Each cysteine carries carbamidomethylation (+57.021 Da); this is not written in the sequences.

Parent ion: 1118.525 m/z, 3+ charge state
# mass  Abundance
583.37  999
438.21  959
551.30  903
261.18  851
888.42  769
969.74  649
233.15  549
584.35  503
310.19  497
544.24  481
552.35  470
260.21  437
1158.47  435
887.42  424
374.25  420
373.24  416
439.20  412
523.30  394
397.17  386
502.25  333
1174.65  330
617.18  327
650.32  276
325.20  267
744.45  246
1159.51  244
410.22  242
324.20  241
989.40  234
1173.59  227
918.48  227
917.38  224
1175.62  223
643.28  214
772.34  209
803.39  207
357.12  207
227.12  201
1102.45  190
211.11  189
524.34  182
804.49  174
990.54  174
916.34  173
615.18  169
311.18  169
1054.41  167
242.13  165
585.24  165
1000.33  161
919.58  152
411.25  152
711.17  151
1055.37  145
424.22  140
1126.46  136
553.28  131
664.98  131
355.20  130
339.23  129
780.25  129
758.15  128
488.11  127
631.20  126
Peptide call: LLSDWEGDWQSVYPYLQDGTLDEVFSYK
Estimated probability: 99%
Modified residues: none | Chemical formula: C156H217N33O50 | Calculated monoisotopic mass: 3352.5452 Da | Bonds covered: 14 of 27 | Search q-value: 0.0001 | Protein match: Probable metal-binding protein YrpE (yrpE, O05410) | Location: 90-117 | Protein's organism: Bacillus subtilis | Order not fixed by the main ion series: S3-W5, G7-D8, Q10-V12, Y13-D18, T20-L21, Y27-K28
Ion assignments:
b2	227.12
y2	310.19
y3	397.17
y4	544.24
y9++	551.30
b5	615.18
y5	643.28
b6	744.45
y6	772.34
y7	887.42
y15++ or a8	888.42
b8	916.34
y16++	969.74
b9	1102.45
y19++	1126.46
y10	1158.47
y10 isotope	1159.51

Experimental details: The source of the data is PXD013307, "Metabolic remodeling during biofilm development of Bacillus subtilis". Sample: Bacillus subtilis subsp. subtilis NCIB 3610 = ATCC 6051 = DSM 10. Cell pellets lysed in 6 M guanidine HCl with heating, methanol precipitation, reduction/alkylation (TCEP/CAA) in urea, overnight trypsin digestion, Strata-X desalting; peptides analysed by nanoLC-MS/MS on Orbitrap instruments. Digestion was done with trypsin. The experiment used HCD for fragmentation. Fragment masses are of low resolution, good to about 0.5 m/z.